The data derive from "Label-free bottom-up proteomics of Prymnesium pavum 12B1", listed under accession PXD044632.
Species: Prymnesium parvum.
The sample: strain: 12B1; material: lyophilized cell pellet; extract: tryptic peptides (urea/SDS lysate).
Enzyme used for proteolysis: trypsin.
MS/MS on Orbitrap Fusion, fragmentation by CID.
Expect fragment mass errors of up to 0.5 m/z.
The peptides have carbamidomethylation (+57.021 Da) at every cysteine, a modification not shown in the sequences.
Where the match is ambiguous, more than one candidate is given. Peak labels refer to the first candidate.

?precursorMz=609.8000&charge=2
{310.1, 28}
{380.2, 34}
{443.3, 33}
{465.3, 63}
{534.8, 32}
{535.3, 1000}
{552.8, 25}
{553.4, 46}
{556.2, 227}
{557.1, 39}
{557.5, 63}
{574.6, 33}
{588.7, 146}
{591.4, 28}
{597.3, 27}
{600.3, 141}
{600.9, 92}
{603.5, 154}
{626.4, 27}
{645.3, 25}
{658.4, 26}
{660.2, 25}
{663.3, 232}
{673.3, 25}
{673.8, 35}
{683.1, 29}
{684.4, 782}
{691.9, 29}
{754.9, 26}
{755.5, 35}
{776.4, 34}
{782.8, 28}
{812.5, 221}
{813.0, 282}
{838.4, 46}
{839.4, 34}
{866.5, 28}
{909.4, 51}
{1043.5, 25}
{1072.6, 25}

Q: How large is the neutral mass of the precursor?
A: Applying (m/z − 1.00728) × 2 yields 1217.585 Da.

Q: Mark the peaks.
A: 310.1 y2; 443.3 b4; 535.3 y5; 556.2 b5; 557.1 b5 isotope; 600.9 precursor-H2O^2; 645.3 y6-H2O; 663.3 y6; 684.4 b6; 776.4 y7; 838.4 b8; 909.4 b9; 1072.6 b10

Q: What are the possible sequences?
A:
#1 IDDVIQPGAYQ (very strong)

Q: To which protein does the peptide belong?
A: T-complex protein 1 subunit epsilon (AB1Y20_000202, A0AB34K7T6), residues 524 to 534.